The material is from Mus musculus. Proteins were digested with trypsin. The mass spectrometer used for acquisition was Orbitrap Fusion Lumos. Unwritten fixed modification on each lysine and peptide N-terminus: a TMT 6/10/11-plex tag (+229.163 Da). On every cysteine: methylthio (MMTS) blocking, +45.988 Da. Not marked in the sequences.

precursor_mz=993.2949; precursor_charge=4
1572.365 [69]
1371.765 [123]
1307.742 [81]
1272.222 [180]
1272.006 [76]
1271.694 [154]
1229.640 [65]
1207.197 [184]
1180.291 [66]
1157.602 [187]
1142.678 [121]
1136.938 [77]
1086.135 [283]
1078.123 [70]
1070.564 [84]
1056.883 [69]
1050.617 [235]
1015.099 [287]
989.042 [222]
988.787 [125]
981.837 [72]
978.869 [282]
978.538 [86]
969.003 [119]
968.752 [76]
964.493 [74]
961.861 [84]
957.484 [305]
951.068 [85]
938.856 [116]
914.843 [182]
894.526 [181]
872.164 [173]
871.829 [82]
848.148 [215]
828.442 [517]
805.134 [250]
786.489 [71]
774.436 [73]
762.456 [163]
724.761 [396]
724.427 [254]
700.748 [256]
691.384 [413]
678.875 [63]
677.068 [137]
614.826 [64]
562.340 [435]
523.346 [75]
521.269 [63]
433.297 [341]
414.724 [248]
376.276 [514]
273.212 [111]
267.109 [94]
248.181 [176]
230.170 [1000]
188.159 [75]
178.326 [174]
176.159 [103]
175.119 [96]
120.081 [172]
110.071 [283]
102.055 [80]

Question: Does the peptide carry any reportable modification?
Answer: No.

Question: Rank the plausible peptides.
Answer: KQIEQEKSELQAALEEAEASLEHEEGK
Assignment confidence: high

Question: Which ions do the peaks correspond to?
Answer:
102.055: E immonium
110.071: H immonium
230.170: tag ion
267.109: internal EH
376.276: y1
414.724: y5^2
433.297: y2
562.340: y3
614.826: y9^2
677.068: b11^3
691.384: y4
700.748: b12^3
724.427: b13^3
724.761: b13^3 13C
786.489: b7^2
805.134: b15^3
828.442: y5
848.148: b16^3
871.829: b17^3
872.164: b17^3 13C
894.526: b9^2
914.843: b18^3
951.068: b10^2
957.484: y6
988.787: prec-H2O^4
989.042: prec-NH3^4
1015.099: b11^2
1050.617: b12^2
1070.564: y7
1086.135: b13^2
1136.938: b24^3
1142.678: b14^2
1157.602: y8
1207.197: b15^2
1371.765: b18^2

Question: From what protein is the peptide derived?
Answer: Myosin-1 (Myh1, Q5SX40), residues 1538 to 1564.

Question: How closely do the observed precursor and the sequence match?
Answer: The m/z should be 993.2911 in theory, so the error is +3.8 ppm.